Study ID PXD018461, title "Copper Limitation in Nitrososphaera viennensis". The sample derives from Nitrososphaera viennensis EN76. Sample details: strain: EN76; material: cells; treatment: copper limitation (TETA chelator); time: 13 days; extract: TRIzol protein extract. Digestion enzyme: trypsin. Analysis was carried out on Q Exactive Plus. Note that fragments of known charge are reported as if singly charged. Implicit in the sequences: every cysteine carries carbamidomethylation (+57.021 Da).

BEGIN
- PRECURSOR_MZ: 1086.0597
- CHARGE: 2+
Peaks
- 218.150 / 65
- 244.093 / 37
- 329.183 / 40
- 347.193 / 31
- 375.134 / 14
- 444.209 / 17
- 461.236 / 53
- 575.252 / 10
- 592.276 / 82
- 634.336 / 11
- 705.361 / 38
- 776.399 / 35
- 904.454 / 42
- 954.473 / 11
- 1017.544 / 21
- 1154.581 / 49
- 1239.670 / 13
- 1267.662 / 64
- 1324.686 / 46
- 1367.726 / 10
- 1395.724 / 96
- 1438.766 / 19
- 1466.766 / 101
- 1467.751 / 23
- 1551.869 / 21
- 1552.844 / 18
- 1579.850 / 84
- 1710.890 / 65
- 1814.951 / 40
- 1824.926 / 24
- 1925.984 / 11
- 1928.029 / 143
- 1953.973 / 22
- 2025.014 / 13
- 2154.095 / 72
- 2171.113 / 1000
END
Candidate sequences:
1. AGDIPRETNSLLGAAIMNEAK [confident]
Modified residues: none
Calculated monoisotopic mass: 2170.1052 Da
Error: -0.2 ppm
Explained intensity: 95%
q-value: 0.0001
Protein match: 30S ribosomal protein S3ae (rps3ae, A0A060HH27)
Measured neutral mass: 2170.105 Da
Peak identities:
218.150	y2
244.093	b3
329.183	y3-H2O
347.193	y3
375.134	int MNE
444.209	y4-NH3
461.236	y4
575.252	y5-NH3
592.276	y5
634.336	b12++
705.361	y6
776.399	y7
904.454	y9
954.473	b9
1017.544	y10
1154.581	b11
1239.670	a12
1267.662	b12
1324.686	b13
1367.726	a14
1395.724	b14
1438.766	a15
1466.766	b15
1579.850	b16
1710.890	b17
1814.951	y17
1824.926	b18
1925.984	a19
1928.029	y18
1953.973	b19
2025.014	b20
2171.113	p